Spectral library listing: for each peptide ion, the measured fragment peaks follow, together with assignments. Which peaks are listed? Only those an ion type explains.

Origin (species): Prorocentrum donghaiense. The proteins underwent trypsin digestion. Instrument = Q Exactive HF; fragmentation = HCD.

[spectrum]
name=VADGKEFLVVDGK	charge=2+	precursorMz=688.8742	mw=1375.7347
(102.055, 10)[imm. E] (120.081, 8)[imm. F] (129.102, 96)[y1-H2O] (130.086, 17)[y1-NH3] (143.118, 3)[a2] (147.113, 24)[y1] (171.113, 3)[b2] (186.123, 30)[y2-H2O]
(187.107, 5)[y2-NH3] (204.134, 100)[y2] (261.160, 2)[int. FL] (286.139, 5)[b3] (301.150, 7)[y3-H2O] (319.160, 51)[y3] (343.160, 3)[b4] (360.227, 2)[int. FLV]
(372.186, 11)[int. ADGK] (390.201, 6)[int. EFL] (400.220, 6)[y4-H2O] (418.229, 31)[y4] (471.255, 7)[b5] (489.268, 5)[int. EFLV] (517.298, 15)[y5] (582.286, 6)[b6-H2O]
(600.297, 9)[b6] (630.384, 11)[y6] (747.367, 9)[b7] (777.448, 18)[y7] (832.459, 2)[a8] (842.438, 5)[b8-H2O] (860.447, 15)[b8] (888.485, 2)[y8-H2O]
(906.491, 19)[y8] (959.518, 12)[b9] (1034.589, 2)[y9] (1058.581, 2)[b10] (1173.608, 3)[b11]
Conf.: 99%

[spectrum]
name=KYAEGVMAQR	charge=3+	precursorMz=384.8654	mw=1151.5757
(101.071, 20)[imm. Q] (104.053, 78)[imm. M] (112.087, 9)[imm. R-NH3] (136.076, 25)[imm. Y] (158.092, 9)[y1-NH3] (175.119, 85)[y1] (200.102, 6)[int. AQ] (286.148, 8)[y2-NH3]
(303.177, 20)[y2] (357.184, 7)[y3-NH3] (363.199, 5)[b3] (374.213, 100)[y3] (474.231, 6)[b4-H2O] (488.228, 8)[y4-NH3] (492.249, 5)[b4] (505.253, 92)[y4]
(549.264, 19)[b5] (648.337, 17)[b6]
Conf.: 99%

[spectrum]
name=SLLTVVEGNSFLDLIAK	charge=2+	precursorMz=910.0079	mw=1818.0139
(129.102, 10)[y1-H2O] (130.086, 6)[y1-NH3] (147.112, 12)[y1] (173.128, 58)[a2] (185.128, 9)[int. IA] (200.139, 5)[y2-H2O] (201.123, 100)[b2] (218.149, 25)[y2]
(227.175, 7)[int. LL] (282.180, 19)[int. TVV-H2O] (296.196, 7)[b3-H2O] (300.192, 10)[int. TVV] (314.206, 24)[b3] (331.232, 10)[y3] (444.317, 19)[y4] (455.282, 4)[int. LDLI]
(559.345, 16)[y5] (672.432, 7)[y6] (819.494, 6)[y7] (906.529, 9)[y8] (1020.566, 5)[y9] (1060.554, 5)[y10-NH3] (1077.592, 33)[y10] (1188.612, 6)[y11-H2O]
(1206.634, 29)[y11] (1505.813, 9)[y14]
Conf.: 90%

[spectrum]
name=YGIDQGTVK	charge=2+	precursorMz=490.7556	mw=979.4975
(129.102, 7)[y1-H2O] (130.086, 5)[y1-NH3] (136.075, 100)[imm. Y] (147.112, 6)[y1] (193.096, 9)[a2] (221.092, 12)[b2] (244.092, 2)[int. DQ] (246.181, 4)[y2]
(347.228, 1)[y3] (404.250, 2)[y4] (515.281, 5)[y5-NH3] (532.305, 5)[y5] (647.335, 11)[y6] (760.414, 6)[y7] (817.441, 18)[y8]
Conf.: 99%

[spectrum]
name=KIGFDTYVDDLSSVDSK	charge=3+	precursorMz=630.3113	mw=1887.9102
(120.080, 47)[imm. F] (129.102, 75)[y1-H2O] (130.086, 14)[y1-NH3] (136.075, 100)[imm. Y] (147.113, 46)[y1] (173.129, 8)[int. LS-CO] (175.072, 7)[int. SS] (187.107, 10)[int. SV]
(201.124, 13)[int. LS] (215.102, 13)[int. VD] (231.062, 22)[int. DD] (234.144, 52)[y2] (349.172, 30)[y3] (535.269, 26)[y5] (561.309, 9)[b5] (622.304, 65)[y6]
(644.341, 9)[b6-H2O] (662.348, 25)[b6] (735.386, 12)[y7] (807.397, 13)[b7-H2O] (825.409, 36)[b7] (965.441, 24)[y9] (1154.539, 27)[b10]
Conf.: 99%

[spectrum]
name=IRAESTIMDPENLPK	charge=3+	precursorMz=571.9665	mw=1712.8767
(102.056, 12)[imm. E] (104.053, 97)[imm. M] (129.102, 69)[y1-H2O] (130.086, 33)[y1-NH3] (147.113, 36)[y1] (226.155, 11)[y2-H2O] (244.165, 69)[y2] (341.142, 49)[int. PEN]
(454.230, 31)[int. PENL] (630.358, 14)[a6] (640.339, 59)[b6-H2O] (658.350, 88)[b6] (697.386, 100)[y6] (743.436, 48)[a7] (771.435, 60)[b7] (812.413, 16)[y7]
(943.451, 51)[y8]
Conf.: 99%